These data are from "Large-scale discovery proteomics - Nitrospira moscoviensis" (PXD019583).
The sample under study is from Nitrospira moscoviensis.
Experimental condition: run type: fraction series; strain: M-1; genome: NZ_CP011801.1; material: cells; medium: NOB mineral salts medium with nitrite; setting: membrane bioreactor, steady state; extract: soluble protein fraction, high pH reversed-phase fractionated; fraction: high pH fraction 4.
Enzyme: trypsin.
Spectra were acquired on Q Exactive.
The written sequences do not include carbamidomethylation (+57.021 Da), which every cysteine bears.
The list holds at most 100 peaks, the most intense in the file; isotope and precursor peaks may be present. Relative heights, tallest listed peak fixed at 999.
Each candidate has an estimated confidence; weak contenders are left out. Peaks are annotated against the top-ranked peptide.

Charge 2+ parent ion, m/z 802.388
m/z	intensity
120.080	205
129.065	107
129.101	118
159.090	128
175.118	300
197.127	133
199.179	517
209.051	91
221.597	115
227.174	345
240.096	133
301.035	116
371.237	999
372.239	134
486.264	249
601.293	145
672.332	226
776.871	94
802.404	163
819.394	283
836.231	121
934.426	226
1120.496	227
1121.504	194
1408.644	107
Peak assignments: 175.118: y1; 371.237: y3; 486.264: y4; 601.293: y5; 672.332: y6; 819.394: y7; 934.426: y8; 1120.496: y9; 227.174: b2; 199.179: a2; 197.127: int. PV; 120.080: immonium F; 159.090: immonium W; 372.239: y3 M+1; 1121.504: y9 M+1
Shortlist:
#1 ILEQWDFADDPVR, firm
Mods: none
Monoisotopic mass: 1602.7678 Da
Intensity explained: 79%
Bond coverage: 9 of 12
Protein match: DNA 3'-5' helicase (NITMOv2_2264, A0A0K2GCJ6)
Organism: Nitrospira moscoviensis
Observed mass: 1602.761 Da